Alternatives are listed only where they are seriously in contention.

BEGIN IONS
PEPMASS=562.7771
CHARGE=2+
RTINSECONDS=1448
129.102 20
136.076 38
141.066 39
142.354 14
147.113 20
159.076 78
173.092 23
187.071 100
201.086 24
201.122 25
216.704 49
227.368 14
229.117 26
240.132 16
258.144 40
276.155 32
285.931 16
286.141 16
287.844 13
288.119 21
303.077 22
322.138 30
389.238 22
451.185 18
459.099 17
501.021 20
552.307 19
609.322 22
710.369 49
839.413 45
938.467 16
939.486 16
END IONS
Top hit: GEVETGYIEK, 0.99
Formula: C49H77N11O19
Calculated monoisotopic mass: 1123.5397 Da
Share of listed intensity explained: 65%
Source protein: 3-methylcrotonyl-CoA carboxylase subunit alpha (MccA) (KXV57_004123, A0A9P8NIW8)
Organism: Aspergillus fumigatus
Residues the ladder does not order: G1-E2
Peak annotations: y1 +K 147.113, y2 +E 276.155, y3 +I 389.238, y4 +Y 552.307, y5 +G 609.322, y6 +T 710.369, y7 +E 839.413, b2 +GE 187.071, b3 +V 286.141, y1-H2O 129.102, a2 159.076, a3 258.144, EV-CO internal 201.122, EV internal 229.117, ETG internal 288.119, TGY internal 322.138, imm(Y) 136.076

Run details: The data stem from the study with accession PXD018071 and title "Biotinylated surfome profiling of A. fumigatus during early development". Species sampled: Aspergillus fumigatus CEA10. enzyme=trypsin. The data come from Q Exactive HF.